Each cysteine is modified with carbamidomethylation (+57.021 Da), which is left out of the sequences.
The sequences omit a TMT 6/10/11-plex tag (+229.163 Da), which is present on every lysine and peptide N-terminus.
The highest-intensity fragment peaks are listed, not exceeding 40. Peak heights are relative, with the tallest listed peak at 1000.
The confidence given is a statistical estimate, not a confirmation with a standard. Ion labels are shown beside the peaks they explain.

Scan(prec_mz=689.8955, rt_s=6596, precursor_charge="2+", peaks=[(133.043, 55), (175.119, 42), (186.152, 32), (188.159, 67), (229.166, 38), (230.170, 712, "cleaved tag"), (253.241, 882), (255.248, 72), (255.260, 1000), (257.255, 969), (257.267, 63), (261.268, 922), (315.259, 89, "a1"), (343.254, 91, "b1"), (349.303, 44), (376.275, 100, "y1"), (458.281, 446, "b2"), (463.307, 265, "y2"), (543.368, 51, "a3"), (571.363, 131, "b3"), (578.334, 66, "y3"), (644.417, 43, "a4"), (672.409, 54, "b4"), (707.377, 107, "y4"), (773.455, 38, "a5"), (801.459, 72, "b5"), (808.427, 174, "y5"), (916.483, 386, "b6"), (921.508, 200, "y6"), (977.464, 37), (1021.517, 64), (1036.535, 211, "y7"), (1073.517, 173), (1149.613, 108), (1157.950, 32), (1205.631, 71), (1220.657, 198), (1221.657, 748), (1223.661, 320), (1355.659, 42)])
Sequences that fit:
1. LDLTEDSK | 0.99
Monoisotopic mass: 1377.7757 Da
Explained intensity: 35%
Bonds covered: 7 of 7
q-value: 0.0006
From protein: C-type lectin domain-containing protein (MGAL_10B089846, A0A8B6DK50)
Species: Mytilus galloprovincialis
Neutral mass: 1377.776 Da
Order not shown by the fragments: none

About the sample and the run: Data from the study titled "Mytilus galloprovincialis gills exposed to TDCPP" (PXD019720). Derived from Mytilus galloprovincialis. Sample details: run type: fraction series; material: gills; mixed conditions: control, solvent control (acetone) and TDCPP 10 µg/L at 7 and 28 days; extract: high pH reversed-phase peptide fraction; fraction: fraction 3. Protease used: trypsin. Acquired on LTQ Orbitrap Elite.